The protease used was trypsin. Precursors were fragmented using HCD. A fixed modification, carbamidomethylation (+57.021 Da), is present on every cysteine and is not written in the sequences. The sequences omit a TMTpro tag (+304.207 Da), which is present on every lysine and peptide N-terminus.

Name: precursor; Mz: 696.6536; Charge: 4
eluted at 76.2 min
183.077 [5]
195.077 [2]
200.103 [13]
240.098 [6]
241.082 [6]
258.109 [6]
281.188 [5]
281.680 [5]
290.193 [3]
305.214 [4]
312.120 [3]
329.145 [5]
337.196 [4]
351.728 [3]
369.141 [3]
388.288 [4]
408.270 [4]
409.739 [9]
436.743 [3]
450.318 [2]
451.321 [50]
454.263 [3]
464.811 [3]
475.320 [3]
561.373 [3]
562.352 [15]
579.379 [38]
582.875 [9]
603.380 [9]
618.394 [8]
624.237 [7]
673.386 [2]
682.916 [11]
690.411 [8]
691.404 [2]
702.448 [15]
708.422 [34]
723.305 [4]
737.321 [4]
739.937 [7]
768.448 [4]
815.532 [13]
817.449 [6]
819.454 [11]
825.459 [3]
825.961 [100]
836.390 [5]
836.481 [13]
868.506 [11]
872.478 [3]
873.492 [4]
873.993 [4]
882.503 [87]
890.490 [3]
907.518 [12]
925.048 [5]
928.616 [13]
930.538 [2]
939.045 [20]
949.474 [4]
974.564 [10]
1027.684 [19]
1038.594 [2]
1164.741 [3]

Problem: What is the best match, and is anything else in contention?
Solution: GLGAVILVHAENGDLIAQEQK
Confidence: firm, 99%
Close rivals: nothing close

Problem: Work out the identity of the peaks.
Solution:
m/z 200.103: AQ internal
m/z 240.098: QE-H2O internal
m/z 258.109: QE internal
m/z 281.680: y2-NH3++
m/z 290.193: y2++
m/z 305.214: tag ion
m/z 329.145: AQE internal
m/z 409.739: y4-H2O++
m/z 451.321: y1
m/z 454.263: y5++
m/z 475.320: b2
m/z 561.373: y2-H2O
m/z 562.352: y2-NH3
m/z 579.379: y2
m/z 582.875: b9++
m/z 603.380: b4
m/z 618.394: b10++
m/z 682.916: b11++
m/z 690.411: y3-H2O
m/z 702.448: b5
m/z 708.422: y3
m/z 739.937: b12++
m/z 768.448: b13++
m/z 815.532: b6
m/z 817.449: b14-NH3++
m/z 819.454: y4-NH3
m/z 825.961: b14++
m/z 836.481: y4
m/z 873.492: b15-H2O++
m/z 873.993: b15-NH3++
m/z 882.503: b15++
m/z 890.490: y5-NH3
m/z 907.518: y5
m/z 928.616: b7
m/z 930.538: b16-NH3++
m/z 939.045: b16++
m/z 974.564: b17++
m/z 1027.684: b8
m/z 1038.594: b18++
m/z 1164.741: b9

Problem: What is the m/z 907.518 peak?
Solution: The ion y5 gives the peak at m/z 907.518; it corresponds to the last 5 residues (AQEQK), charge 1+.

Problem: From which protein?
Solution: Dihydropyrimidinase-related protein 1 (Crmp1, P97427), residues 190 to 210.

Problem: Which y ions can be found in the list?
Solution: y1, y2, y3, y4 and y5.

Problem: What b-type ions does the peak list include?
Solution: b2, b4, b5, b6, b7, b8, b9, b10, b11, b12, b13, b14, b15, b16, b17 and b18.